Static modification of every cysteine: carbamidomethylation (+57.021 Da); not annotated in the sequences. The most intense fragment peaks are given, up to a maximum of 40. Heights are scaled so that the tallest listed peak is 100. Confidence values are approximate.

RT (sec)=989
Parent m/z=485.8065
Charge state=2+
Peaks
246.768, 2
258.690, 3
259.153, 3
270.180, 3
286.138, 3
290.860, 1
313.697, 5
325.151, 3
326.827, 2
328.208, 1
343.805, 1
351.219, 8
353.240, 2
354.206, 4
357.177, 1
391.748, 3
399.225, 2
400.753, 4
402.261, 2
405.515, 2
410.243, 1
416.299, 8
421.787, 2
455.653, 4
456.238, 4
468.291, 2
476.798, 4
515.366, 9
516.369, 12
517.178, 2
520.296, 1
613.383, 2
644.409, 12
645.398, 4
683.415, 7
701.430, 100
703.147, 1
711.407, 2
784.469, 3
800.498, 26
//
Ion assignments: y3 +IKR = 416.299, y4 +V = 515.366, y5 +E = 644.409, y6 +G = 701.430, y6++ = 351.219, y7 +V = 800.498, y7++ = 400.753, b3 +GLV = 270.180, y6-H2O = 683.415, y7-H2O++ = 391.748, precursor-H2O++ = 476.798, internal VGE = 286.138, internal LVGE = 399.225
First choice: GLVGEVIKR
ID confidence: 0.99
Molecular formula: C43H79N13O12; Theoretical neutral mass: 969.5971 Da; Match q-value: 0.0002; Measured neutral mass: 969.598 Da; Order taken from the database: G1-L2, I7-R9

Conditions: organism=Ovis aries. Protease used: trypsin. MS/MS acquired on timsTOF Pro.